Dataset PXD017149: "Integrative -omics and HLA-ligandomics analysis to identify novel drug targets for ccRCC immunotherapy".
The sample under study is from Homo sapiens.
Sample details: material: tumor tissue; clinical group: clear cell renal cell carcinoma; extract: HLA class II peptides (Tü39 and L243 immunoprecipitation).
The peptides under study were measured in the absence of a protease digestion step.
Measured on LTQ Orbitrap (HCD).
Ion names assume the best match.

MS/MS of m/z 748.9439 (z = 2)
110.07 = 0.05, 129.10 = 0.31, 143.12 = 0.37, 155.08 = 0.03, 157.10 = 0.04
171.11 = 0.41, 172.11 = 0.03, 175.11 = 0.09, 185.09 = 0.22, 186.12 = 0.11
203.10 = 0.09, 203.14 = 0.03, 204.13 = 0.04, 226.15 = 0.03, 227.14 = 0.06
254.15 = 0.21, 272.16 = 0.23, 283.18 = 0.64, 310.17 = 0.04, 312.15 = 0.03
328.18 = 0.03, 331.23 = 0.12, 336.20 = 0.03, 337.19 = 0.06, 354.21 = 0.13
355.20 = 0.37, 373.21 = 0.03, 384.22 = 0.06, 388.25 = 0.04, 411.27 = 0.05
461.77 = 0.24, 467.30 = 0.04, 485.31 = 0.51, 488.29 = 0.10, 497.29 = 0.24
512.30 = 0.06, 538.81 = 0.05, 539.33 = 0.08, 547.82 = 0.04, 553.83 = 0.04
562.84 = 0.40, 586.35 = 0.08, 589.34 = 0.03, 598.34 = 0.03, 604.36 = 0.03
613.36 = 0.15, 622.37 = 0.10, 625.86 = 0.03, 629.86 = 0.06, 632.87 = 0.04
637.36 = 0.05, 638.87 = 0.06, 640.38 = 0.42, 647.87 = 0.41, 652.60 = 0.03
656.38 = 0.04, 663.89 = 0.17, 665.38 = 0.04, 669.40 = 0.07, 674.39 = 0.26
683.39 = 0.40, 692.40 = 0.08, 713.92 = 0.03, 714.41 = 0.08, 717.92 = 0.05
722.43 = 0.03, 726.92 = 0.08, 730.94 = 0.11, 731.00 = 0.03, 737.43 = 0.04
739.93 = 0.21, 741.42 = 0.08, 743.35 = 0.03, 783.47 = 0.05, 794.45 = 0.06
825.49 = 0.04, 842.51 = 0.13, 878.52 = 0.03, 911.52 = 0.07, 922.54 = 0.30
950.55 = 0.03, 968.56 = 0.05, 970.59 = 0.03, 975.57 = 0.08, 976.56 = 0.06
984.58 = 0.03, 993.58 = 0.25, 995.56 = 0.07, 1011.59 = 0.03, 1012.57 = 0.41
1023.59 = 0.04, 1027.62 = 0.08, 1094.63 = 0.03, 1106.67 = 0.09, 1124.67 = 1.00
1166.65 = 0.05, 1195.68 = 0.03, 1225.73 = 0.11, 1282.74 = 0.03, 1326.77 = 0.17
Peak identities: 203.14 y2+ +AL | 331.23 y3+ +K | 388.25 y4+ +G | 485.31 y5+ +P | 586.35 y6+ +T | 714.41 y8+ +GA | 842.51 y9+ +K | 1027.62 y11+ +GK | 1124.67 y12+ +P | 562.84 y12++ | 1225.73 y13+ +T | 613.36 y13++ | 1326.77 y14+ +T | 663.89 y14++ | 171.11 b2+ +AV | 272.16 b3+ +T | 373.21 b4+ +T | 783.47 b8+ | 911.52 b10+ +GA | 1012.57 b11+ +T | 1166.65 b13+ +PG | 647.87 b14++ +K | 683.39 b15++ +A | 1106.67 y12-H2O+ | 553.83 y12-H2O++ | 604.36 y13-H2O++ | 254.15 b3-H2O+ | 355.20 b4-H2O+ | 637.36 b7-H2O+ | 638.87 b14-H2O++ | 674.39 b15-H2O++ | 143.12 a2+ | 984.58 a11+ | 739.93 precursor-H2O++ | 155.08 internal-PG | 175.11 internal-TT-CO | 185.09 internal-TT-H2O | 186.12 internal-GK | 203.10 internal-TT | 283.18 internal-PGK | 354.21 internal-PGKA | 384.22 internal-TPGK | 411.27 internal-PGKK | 539.33 internal-PGKKGA
Assignment: AVTTPGKKGATPGKAL
Reliability: firm
Other contenders: none
Modified residues: none
Formula: C66H117N19O20
Error: +0.7 ppm
Cleavages seen: 12 of 15
From protein: Nucleolin (NCL, P19338)
Residues: 103-118
Measured neutral mass: 1495.873 Da
Residues whose order the peaks leave open: A1-V2, G6-K7, G9-A10